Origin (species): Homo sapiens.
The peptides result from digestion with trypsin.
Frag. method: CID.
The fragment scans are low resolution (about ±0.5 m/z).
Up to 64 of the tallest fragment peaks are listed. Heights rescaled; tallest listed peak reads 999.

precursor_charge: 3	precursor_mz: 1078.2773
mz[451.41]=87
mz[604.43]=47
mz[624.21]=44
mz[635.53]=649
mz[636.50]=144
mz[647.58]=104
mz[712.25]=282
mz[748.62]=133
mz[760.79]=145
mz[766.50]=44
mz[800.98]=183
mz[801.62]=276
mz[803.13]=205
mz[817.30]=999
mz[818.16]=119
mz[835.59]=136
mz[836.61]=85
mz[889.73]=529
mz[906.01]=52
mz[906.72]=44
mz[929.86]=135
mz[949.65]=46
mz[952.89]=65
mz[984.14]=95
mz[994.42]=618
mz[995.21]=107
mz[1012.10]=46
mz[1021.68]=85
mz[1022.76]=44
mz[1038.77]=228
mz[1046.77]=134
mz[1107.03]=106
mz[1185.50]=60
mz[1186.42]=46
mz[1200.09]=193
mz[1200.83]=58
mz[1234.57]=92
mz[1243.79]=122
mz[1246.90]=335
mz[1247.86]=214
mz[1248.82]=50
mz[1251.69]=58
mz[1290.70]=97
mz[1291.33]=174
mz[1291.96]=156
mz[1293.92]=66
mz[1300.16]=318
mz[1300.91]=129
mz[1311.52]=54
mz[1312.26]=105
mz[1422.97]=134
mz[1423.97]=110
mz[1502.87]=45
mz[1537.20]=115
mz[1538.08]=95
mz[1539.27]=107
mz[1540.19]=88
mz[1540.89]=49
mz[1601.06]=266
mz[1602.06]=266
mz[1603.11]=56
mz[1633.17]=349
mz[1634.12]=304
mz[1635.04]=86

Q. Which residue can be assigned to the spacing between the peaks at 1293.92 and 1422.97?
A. Measured gap 129.05 versus residue mass 129.04: a match to glutamate (E).

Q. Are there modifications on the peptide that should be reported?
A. Yes, the peptide carries a TMTpro tag on the N-terminus, a TMTpro tag on K5 and a TMTpro tag on K20.

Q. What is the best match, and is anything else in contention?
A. [+304.2071]-EAVQK[+304.2071]EEPIPQEPQWSLPSK[+304.2071] 99%

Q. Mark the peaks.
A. y1 451.41, b3 604.43, y8²⁺ 624.21, y3 635.53, y3 iso1 636.50, b6²⁺ 647.58, b7²⁺ 712.25, y4 748.62, b8²⁺ 760.79, y11²⁺ 800.98, b9²⁺ 817.30, y5 835.59, y5 iso1 836.61, y13²⁺ 906.01, b11²⁺ 929.86, b12²⁺ 994.42, y6 1021.68, y6 iso1 1022.76, b14²⁺ 1107.03, b15²⁺ 1200.09, y8 1246.90, y8 iso1 1247.86, y16²⁺ 1251.69, b6 1293.92, b17²⁺ 1300.16, b7 1422.97, b7 iso1 1423.97, y11 1601.06, y11 iso1 1602.06, b9 1633.17, b9 iso1 1634.12

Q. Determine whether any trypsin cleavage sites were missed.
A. Missed cleavage count: 1; located after K5.

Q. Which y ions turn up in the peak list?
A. y1, y3, y4, y5, y6, y8, y11, y13 and y16.

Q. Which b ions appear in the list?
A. b3, b6, b7, b8, b9, b11, b12, b14, b15 and b17.

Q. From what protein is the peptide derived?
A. MAP7 domain-containing protein 1 (MAP7D1, Q3KQU3), residues 759 to 778.